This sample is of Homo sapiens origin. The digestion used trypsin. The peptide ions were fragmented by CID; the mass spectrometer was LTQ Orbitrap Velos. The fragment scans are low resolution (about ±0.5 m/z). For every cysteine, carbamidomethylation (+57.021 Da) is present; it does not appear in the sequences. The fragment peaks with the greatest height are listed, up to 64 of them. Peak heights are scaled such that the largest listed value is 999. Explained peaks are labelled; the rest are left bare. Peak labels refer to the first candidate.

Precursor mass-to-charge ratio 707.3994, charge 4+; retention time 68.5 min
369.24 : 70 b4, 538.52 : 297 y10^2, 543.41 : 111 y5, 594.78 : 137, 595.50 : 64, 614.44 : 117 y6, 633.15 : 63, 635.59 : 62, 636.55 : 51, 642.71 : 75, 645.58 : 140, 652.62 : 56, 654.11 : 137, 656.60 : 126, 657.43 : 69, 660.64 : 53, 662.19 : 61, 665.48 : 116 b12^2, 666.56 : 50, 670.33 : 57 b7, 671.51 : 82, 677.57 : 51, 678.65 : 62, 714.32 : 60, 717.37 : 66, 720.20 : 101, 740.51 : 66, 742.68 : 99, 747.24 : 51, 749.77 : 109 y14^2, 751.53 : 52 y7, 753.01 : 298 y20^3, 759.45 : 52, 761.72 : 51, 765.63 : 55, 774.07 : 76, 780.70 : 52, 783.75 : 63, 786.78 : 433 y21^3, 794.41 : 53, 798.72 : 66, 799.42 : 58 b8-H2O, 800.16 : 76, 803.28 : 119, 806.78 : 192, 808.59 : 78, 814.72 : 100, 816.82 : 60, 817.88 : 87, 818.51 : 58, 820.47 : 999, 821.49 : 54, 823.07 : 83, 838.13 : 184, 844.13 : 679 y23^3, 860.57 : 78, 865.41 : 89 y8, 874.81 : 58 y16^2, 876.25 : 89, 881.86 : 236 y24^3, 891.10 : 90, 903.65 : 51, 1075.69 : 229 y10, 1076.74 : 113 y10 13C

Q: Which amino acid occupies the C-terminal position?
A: Residue: arginine (R).

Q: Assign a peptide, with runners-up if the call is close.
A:
- SPLATTVM[+15.9949]DFIHVPILPLNHALLAAR: 0.99

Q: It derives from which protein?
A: Progesterone receptor (PGR, P06401), residues 294 to 319.

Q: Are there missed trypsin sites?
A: None.